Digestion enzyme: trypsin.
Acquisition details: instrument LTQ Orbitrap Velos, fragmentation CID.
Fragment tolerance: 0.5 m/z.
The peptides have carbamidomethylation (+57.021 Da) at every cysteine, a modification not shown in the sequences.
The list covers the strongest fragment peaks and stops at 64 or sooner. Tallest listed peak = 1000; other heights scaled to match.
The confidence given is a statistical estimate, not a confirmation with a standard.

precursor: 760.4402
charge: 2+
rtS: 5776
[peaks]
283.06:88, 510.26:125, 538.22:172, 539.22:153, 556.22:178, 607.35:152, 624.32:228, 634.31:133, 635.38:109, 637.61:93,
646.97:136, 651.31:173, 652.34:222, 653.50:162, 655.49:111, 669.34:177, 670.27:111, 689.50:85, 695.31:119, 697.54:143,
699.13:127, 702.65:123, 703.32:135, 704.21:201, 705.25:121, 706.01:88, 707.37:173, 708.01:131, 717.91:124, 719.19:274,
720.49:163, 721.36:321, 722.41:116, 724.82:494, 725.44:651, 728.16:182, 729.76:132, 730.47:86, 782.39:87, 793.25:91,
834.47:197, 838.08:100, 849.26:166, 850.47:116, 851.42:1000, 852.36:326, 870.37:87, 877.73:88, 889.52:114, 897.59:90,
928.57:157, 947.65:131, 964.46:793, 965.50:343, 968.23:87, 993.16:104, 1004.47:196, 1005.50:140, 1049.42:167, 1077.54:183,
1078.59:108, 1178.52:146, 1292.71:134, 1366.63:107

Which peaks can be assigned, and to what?
510.26 [y4]; 624.32 [y5]; 851.42 [y7]; 964.46 [y8]; 1077.54 [y9]; 1178.52 [y10]; 1292.71 [y11]; 646.97 [y11 2+]; 703.32 [y12 2+]; 556.22 [b5]; 669.34 [b6]; 782.39 [b7]; 538.22 [b5-H2O]; 651.31 [b6-H2O]; 652.34 [b6-NH3]; 852.36 [y7 isotope]; 965.50 [y8 isotope]; 1078.59 [y9 isotope]

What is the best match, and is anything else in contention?
NLNTLLLNNNQIK[Label:13C(6)15N(2)]
Probability correct: 99%

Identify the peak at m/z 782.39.
Assignment for m/z 782.39: b7, i.e. the first 7 residues (NLNTLLL), charge 1+.

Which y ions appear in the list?
y4, y5, y7, y8, y9, y10, y11 and y12.

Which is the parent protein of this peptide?
Peroxidasin homolog (PXDN, Q92626), residues 87 to 99.